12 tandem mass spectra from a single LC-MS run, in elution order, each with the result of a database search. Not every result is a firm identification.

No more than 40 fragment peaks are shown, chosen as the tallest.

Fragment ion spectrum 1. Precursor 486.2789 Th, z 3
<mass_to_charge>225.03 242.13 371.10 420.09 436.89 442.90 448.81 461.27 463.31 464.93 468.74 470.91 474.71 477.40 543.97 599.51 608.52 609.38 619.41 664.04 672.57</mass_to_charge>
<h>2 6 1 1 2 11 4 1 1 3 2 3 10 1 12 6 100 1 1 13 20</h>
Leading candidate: IQETRPLSATK[Carbamidomethyl]R (70%)
Explained peaks: 225.03 [b2-NH3], 242.13 [b2], 442.90 [y11-H2O^3 or y11-NH3^3], 448.81 [y11^3], 543.97 [y9^2], 599.51 [y10-H2O^2], 608.52 [y10^2], 672.57 [y11^2]

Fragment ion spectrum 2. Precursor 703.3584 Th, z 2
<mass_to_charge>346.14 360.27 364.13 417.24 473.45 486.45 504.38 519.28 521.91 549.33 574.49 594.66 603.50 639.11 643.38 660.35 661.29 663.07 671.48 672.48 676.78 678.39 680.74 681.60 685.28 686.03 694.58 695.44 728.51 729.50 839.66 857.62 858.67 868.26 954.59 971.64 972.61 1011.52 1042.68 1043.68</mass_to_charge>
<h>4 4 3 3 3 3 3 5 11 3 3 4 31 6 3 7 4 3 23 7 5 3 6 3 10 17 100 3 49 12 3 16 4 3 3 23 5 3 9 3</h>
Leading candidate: EAYANEGPTLK[Carbamidomethyl]R (75%)
Explained peaks: 346.14 [b3-H2O], 360.27 [y2], 364.13 [b3], 417.24 [b4-H2O], 473.45 [y3], 486.45 [y8^2], 521.91 [y9^2], 549.33 [b5], 574.49 [y4], 603.50 [y10^2], 639.11 [y11^2], 660.35 [b6-H2O], 671.48 [y5], 672.48 [y5+i], 678.39 [b6], 694.58 [prec-H2O^2], 728.51 [y6], 729.50 [y6+i], 857.62 [y7], 858.67 [y7+i], 954.59 [y8-NH3], 971.64 [y8], 972.61 [y8+i], 1042.68 [y9], 1043.68 [y9+i]

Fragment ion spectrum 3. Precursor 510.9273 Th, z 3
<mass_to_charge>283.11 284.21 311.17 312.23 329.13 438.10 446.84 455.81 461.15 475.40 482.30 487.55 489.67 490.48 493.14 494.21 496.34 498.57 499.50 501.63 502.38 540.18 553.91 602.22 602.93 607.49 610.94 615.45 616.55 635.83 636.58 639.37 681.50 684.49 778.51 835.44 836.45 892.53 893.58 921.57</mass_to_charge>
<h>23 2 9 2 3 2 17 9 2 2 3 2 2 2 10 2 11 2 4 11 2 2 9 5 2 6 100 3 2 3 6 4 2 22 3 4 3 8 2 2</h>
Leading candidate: YFNDVPNAVAH[Carbamidomethyl]VK (65%)
Explained peaks: 283.11 [a2], 311.17 [b2], 446.84 [y8^2], 496.34 [y9^2], 540.18 [b4], 553.91 [y10^2], 610.94 [y11^2], 639.37 [b5], 681.50 [y6], 892.53 [y8], 893.58 [y8+i], 921.57 [b8]

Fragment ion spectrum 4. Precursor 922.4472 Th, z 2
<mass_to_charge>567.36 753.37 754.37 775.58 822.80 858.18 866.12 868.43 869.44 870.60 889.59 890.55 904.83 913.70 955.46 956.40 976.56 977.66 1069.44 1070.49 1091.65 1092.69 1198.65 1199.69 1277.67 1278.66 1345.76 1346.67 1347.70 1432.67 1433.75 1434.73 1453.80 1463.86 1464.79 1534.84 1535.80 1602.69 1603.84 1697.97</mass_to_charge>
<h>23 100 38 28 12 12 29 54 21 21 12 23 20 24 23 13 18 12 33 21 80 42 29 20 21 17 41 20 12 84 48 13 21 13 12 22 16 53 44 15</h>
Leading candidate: LKGISFENSN[Deamidated]GEWAYK (99%)
Mods: deamidation on N10; Protein: Uncharacterized protein (NWMN_0364, A0A0H3K685)
Explained peaks: 567.36 [y4], 753.37 [y6], 754.37 [y6+i], 775.58 [b7], 866.12 [y15^2], 868.43 [y7], 869.44 [y7+i], 889.59 [b8], 913.70 [prec-H2O^2], 955.46 [y8], 956.40 [y8+i], 976.56 [b9], 977.66 [b9+i], 1069.44 [y9], 1070.49 [y9+i], 1091.65 [b10], 1092.69 [b10+i], 1198.65 [y10], 1199.69 [y10+i], 1277.67 [b12], 1278.66 [b12+i], 1345.76 [y11], 1346.67 [y11+i], 1432.67 [y12], 1433.75 [y12+i], 1463.86 [b13], 1464.79 [b13+i], 1534.84 [b14], 1535.80 [b14+i], 1602.69 [y14], 1603.84 [y14+i], 1697.97 [b15]

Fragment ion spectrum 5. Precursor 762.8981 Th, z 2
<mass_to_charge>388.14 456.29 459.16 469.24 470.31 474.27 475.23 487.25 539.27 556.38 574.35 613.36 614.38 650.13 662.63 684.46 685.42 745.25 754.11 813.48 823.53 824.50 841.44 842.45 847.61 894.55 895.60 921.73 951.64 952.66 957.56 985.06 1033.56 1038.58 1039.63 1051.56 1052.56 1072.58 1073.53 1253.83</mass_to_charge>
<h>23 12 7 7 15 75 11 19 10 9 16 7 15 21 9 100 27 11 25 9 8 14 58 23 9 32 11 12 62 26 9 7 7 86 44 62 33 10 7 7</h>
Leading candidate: [Carbamidomethyl]-SGADVSGPIPLPTEK (65%)
Explained peaks: 388.14 [b4], 456.29 [y4-H2O], 459.16 [a5], 469.24 [b5-H2O], 474.27 [y4], 475.23 [y4+i], 487.25 [b5], 556.38 [b6-H2O], 574.35 [b6], 613.36 [b7-H2O], 662.63 [y13^2], 684.46 [y6], 685.42 [y6+i], 754.11 [prec-H2O^2], 813.48 [a9], 841.44 [b9], 842.45 [b9+i], 894.55 [y8], 895.60 [y8+i], 951.64 [y9], 952.66 [y9+i], 1033.56 [b11-H2O], 1038.58 [y10], 1039.63 [y10+i], 1051.56 [b11], 1052.56 [b11+i]

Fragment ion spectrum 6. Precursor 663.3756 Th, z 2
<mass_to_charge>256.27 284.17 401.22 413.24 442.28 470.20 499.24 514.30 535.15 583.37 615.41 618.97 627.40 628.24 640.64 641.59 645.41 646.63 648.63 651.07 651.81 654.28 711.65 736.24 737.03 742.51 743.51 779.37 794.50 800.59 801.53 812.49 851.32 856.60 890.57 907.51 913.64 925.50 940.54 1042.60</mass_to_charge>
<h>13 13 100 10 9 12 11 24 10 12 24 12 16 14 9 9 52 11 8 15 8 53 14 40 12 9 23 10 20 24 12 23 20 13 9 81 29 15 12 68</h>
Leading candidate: [Carbamidomethyl]-ILEGLQTLPER (70%)
Explained peaks: 256.27 [a2], 284.17 [b2], 401.22 [y3], 413.24 [b3], 442.28 [a4], 470.20 [b4], 514.30 [y4], 583.37 [b5], 615.41 [y5], 654.28 [prec-H2O^2], 743.51 [y6], 794.50 [b7-H2O], 812.49 [b7], 856.60 [y7], 907.51 [b8-H2O], 913.64 [y8], 925.50 [b8], 1042.60 [y9]

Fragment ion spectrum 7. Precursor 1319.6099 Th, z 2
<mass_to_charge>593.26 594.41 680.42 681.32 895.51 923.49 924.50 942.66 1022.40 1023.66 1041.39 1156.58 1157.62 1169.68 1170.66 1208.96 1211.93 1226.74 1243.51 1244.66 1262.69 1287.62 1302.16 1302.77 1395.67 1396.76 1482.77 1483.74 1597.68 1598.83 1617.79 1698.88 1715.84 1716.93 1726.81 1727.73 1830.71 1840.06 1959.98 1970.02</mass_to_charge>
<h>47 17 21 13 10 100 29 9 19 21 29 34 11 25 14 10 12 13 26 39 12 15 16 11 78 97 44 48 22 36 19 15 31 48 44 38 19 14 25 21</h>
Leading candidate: VVEVNEELEDSPEFVNESPYE[Carbamidomethyl]K (30%); or VVEVNEELEDSPEFVNESPYEK[Carbamidomethyl] (5%)
Explained peaks (top candidate): 593.26 [y4], 594.41 [y4+i], 680.42 [y5], 895.51 [b8-NH3], 923.49 [y7], 924.50 [y7+i], 1022.40 [y8], 1023.66 [b9-H2O], 1041.39 [b9], 1156.58 [b10], 1157.62 [b10+i], 1169.68 [y9], 1170.66 [y9+i], 1226.74 [b11-NH3], 1243.51 [b11], 1395.67 [y11], 1482.77 [y12], 1483.74 [y12+i], 1597.68 [y13], 1598.83 [b14-H2O], 1698.88 [b15-NH3], 1715.84 [b15], 1726.81 [y14], 1727.73 [y14+i], 1840.06 [y15]

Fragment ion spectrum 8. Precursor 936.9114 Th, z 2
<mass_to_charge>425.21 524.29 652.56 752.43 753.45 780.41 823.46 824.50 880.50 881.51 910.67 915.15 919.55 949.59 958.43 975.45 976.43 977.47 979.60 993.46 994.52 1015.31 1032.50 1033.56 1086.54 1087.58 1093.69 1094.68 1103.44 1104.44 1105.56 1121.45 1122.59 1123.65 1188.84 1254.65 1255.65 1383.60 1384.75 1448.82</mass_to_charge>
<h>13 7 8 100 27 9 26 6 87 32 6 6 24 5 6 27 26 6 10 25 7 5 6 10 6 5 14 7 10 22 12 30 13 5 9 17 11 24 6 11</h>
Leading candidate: EFNVEC[Carbamidomethyl]N[Deamidated]VGAPMVSYR (80%); or EFN[Deamidated]VEC[Carbamidomethyl]NVGAPMVSYR (5%)
Protein: Elongation factor G (fusA, A6QEJ9)
Explained peaks (top candidate): 425.21 [y3], 524.29 [y4], 752.43 [y6], 753.45 [y6+i], 823.46 [y7], 824.50 [y7+i], 880.50 [y8], 881.51 [y8+i], 975.45 [b8-H2O], 979.60 [y9], 993.46 [b8], 994.52 [b8+i], 1032.50 [b9-H2O], 1103.44 [b10-H2O], 1104.44 [b10-NH3], 1105.56 [b10-NH3+i], 1121.45 [b10], 1122.59 [b10+i], 1254.65 [y11], 1255.65 [y11+i], 1383.60 [y12], 1384.75 [y12+i], 1448.82 [b13]

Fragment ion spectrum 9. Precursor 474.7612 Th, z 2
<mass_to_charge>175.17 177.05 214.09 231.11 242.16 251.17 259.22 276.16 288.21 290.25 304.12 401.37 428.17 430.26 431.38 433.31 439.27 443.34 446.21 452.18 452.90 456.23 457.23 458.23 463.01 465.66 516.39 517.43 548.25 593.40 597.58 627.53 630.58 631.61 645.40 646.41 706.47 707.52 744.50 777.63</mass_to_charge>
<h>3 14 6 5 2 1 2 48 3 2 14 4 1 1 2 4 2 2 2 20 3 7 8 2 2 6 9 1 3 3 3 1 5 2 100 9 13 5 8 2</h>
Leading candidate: [Carbamidomethyl]-FVEDLIR (85%)
Mods: carbamidomethylation on the N-terminus; Protein: GTP cyclohydrolase FolE2 (folE2, A6QEL9)
Explained peaks: 175.17 [y1], 177.05 [a1], 276.16 [a2], 288.21 [y2], 304.12 [b2], 401.37 [y3], 433.31 [b3], 516.39 [y4], 517.43 [y4+i], 548.25 [b4], 645.40 [y5], 646.41 [y5+i], 744.50 [y6]

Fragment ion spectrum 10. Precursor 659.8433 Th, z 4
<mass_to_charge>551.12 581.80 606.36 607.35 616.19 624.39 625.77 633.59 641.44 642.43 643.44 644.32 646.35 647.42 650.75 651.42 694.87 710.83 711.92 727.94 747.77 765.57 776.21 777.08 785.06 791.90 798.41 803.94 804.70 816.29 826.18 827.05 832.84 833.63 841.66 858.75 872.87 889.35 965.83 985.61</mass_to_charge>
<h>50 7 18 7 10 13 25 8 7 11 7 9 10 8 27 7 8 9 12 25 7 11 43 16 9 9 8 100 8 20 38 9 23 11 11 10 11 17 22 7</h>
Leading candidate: LLDIVDKSTPMMEAFKEADNVLR as its M+1 isotope (99%)
Mods: none
Explained peaks: 551.12 [y14^3], 581.80 [y10^2], 616.19 [y5], 641.44 [a6], 646.35 [y11^2], 651.42 [b6-H2O], 694.87 [y18^3], 711.92 [y12^2], 803.94 [y21^3], 816.29 [y7], 826.18 [y14^2], 841.66 [y22^3], 985.61 [b9]

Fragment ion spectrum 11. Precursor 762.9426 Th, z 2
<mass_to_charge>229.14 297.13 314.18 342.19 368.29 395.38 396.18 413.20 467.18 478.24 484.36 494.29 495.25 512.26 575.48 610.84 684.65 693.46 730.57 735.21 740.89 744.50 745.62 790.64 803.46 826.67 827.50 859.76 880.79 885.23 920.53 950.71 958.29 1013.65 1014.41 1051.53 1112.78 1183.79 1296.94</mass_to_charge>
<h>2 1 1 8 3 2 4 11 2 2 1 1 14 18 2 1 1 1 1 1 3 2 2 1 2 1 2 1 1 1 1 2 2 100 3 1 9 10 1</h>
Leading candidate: [Carbamidomethyl]-GNIAVPLDLPALFK (60%)
Explained peaks: 342.19 [b3], 396.18 [b4-NH3], 413.20 [b4], 495.25 [b5-NH3], 512.26 [b5], 575.48 [y5], 950.71 [b9], 1013.65 [y9], 1112.78 [y10], 1183.79 [y11]

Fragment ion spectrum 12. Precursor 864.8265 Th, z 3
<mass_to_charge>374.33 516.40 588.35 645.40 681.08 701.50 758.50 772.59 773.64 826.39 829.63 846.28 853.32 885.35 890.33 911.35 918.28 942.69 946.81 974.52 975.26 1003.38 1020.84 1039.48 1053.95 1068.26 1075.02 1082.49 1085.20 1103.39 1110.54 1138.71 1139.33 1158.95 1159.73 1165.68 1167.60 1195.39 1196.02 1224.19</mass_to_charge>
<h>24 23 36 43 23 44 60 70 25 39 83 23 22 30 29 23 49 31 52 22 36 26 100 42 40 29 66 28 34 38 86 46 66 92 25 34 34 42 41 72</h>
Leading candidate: no peptide assigned

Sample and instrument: The sample was prepared from Staphylococcus aureus subsp. aureus str. Newman. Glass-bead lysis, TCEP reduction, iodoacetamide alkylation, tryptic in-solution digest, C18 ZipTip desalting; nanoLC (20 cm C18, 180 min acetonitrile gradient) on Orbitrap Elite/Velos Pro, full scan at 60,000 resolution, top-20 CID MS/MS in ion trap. Digested with trypsin. The fragments were produced by CID. Fragment masses are of low resolution, good to about 0.5 m/z.